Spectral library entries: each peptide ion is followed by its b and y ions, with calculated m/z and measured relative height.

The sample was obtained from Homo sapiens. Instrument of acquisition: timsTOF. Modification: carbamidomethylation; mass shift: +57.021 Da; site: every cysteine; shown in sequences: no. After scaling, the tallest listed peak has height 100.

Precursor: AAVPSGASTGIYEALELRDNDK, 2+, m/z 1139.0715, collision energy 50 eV
376.183; 61.7 (y_3)
554.293; 26.6 (b_7)
742.373; 63.8 (b_9)
760.395; 100.0 (y_6)
1002.521; 79.8 (y_8)
1202.601; 34.0 (y_10)
1365.664; 42.6 (y_11)
1636.818; 44.7 (y_14)

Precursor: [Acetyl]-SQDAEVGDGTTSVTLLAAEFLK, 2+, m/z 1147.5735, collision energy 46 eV
373.135; 100.0 (b_3)
444.173; 79.2 (b_4)
536.308; 25.7 (y_4)
573.215; 89.6 (b_5)
672.284; 34.0 (b_6)
678.382; 37.5 (y_6)
791.466; 66.7 (y_7)
844.332; 56.9 (b_8)
1002.401; 26.4 (b_10)
1005.598; 25.0 (y_9)
1104.666; 63.2 (y_10)
1191.698; 46.5 (y_11)
1292.746; 35.4 (y_12)
1450.815; 41.0 (y_14)
1616.765; 40.3 (b_16)

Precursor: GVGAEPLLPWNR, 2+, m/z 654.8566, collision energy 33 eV
214.119; 4.3 (b_3)
285.156; 8.3 (b_4)
414.198; 11.8 (b_5)
475.241; 7.4 (y_3)
511.251; 5.4 (b_6)
572.294; 58.6 (y_4)
624.335; 7.4 (b_7)
685.378; 28.5 (y_5)
737.419; 15.6 (b_8)
798.462; 8.0 (y_6)
834.472; 5.5 (b_9)
895.515; 100.0 (y_7)
1020.551; 3.0 (b_10)
1024.557; 23.1 (y_8)
1095.595; 6.7 (y_9)
1134.594; 7.0 (b_11)
1152.616; 8.2 (y_10)

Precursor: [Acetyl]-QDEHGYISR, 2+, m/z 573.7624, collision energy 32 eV
262.151; 31.5 (y_2)
286.103; 41.8 (b_2)
375.235; 37.6 (y_3)
415.146; 33.3 (b_3)
538.298; 16.4 (y_4)
552.205; 55.2 (b_4)
595.320; 100.0 (y_5)
609.226; 25.5 (b_5)
732.379; 84.9 (y_6)
772.290; 44.2 (b_6)
861.421; 62.4 (y_7)
885.374; 29.1 (b_7)